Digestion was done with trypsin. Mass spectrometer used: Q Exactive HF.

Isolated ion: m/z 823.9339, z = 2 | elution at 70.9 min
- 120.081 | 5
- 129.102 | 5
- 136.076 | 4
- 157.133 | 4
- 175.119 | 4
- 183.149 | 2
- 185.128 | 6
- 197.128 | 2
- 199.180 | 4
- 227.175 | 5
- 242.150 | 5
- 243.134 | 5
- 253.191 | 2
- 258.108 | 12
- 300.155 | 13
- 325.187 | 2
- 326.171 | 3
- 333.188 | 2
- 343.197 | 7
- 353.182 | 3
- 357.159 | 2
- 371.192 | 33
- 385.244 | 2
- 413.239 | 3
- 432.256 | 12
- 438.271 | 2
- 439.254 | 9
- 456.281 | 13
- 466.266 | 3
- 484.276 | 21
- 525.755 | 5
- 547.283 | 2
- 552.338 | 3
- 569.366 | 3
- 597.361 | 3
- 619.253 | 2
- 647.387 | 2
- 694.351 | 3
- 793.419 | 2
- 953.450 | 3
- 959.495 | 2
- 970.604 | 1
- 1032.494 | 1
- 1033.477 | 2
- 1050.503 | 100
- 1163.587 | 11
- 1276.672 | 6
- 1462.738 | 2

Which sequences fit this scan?
IAGELIPC(cam)VFDVSAR (very high)

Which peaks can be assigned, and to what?
120.081 -> F immonium, 157.133 -> a2+, 175.119 -> y1+, 185.128 -> b2+, 199.180 -> internal LI-CO, 227.175 -> internal LI, 242.150 -> b3+, 243.134 -> internal EL, 258.108 -> internal AGE, 300.155 -> internal GEL, 333.188 -> y3+, 343.197 -> a4+, 353.182 -> b4-H2O+, 357.159 -> internal PC(cam)V, 371.192 -> b4+, 413.239 -> internal GELI, 432.256 -> y4+, 456.281 -> a5+, 466.266 -> b5-H2O+, 484.276 -> b5+, 525.755 -> y9++, 547.283 -> y5+, 569.366 -> a6+, 597.361 -> b6+, 619.253 -> internal PC(cam)VFD, 694.351 -> y6+, 793.419 -> y7+, 953.450 -> y8+, 1032.494 -> y9-H2O+, 1033.477 -> y9-NH3+, 1050.503 -> y9+, 1163.587 -> y10+, 1276.672 -> y11+, 1462.738 -> y13+

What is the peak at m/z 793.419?
m/z 793.419 is due to y7+, that is, the last 7 residues (VFDVSAR), charge 1+.

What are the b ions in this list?
b2, b3, b4, b5 and b6.